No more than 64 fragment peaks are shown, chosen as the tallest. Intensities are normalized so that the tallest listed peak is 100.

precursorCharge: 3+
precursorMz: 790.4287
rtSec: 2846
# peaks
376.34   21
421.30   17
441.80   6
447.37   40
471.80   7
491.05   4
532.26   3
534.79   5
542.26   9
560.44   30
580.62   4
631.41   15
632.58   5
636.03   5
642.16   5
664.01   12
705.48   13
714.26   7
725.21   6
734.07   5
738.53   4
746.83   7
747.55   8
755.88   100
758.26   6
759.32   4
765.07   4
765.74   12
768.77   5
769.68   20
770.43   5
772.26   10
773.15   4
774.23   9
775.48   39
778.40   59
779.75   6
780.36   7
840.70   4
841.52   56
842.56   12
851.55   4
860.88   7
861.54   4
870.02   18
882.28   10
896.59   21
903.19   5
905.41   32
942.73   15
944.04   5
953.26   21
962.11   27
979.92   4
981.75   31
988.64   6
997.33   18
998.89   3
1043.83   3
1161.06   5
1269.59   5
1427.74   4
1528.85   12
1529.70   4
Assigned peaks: none made
Rank 1: no peptide assigned
Measured neutral mass: 2368.264 Da

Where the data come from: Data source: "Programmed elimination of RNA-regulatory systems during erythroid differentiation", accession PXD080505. The study covers Homo sapiens and Mus musculus. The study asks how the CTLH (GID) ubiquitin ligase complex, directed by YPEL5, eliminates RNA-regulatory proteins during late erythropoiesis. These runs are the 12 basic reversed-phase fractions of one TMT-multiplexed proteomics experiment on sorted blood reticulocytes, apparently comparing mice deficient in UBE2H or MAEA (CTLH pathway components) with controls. The sample: material: sorted blood reticulocytes; method: TMT multiplexed, SPS-MS3 with FAIMS; fraction: BPRP fraction 01. Proteins were cut into peptides with trypsin. Fragmentation was carried out by CID. Fragment tolerance: 0.5 m/z.